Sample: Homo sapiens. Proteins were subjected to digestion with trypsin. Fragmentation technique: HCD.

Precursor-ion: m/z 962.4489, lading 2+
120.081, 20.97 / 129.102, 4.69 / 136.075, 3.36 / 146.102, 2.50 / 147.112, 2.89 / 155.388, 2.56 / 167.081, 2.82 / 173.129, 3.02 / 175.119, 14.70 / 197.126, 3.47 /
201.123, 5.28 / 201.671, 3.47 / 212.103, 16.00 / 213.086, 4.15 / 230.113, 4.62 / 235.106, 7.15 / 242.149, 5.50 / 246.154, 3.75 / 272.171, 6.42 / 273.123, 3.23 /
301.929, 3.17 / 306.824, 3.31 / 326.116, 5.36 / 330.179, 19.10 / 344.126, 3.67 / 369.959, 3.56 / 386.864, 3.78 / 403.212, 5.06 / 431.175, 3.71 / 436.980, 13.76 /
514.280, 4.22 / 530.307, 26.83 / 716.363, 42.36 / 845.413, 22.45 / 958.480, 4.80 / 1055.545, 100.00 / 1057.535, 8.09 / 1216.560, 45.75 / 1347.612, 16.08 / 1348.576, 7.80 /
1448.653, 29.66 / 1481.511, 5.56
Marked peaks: 120.08 is imm. F | 173.13 is int. SI-CO | 175.12 is y1+ | 201.12 is int. SI | 235.11 is b2+ | 246.15 is y2+ | 330.18 is b3-H2O+ | 530.31 is y5+ | 716.36 is y7+ | 845.41 is y8+ | 958.48 is y9+ | 1055.55 is y10+
Match: FSIQ[Deamidated]TMC[Carbamidomethyl]PIEGEGNIAR [95%]
Modified residues: deamidation on Q4 and carbamidomethylation on C7; Formula: C81H130N22O28S2; Error: -1.8 ppm; Intensity explained: 54%; Source protein: Aminoacyl tRNA synthase complex-interacting multifunctional protein 2 (AIMP2, Q13155); Residues: 199-215; Species: Homo sapiens; Stretches of unproven order: F1-S2, I3-C7, G11-E12, G13-I15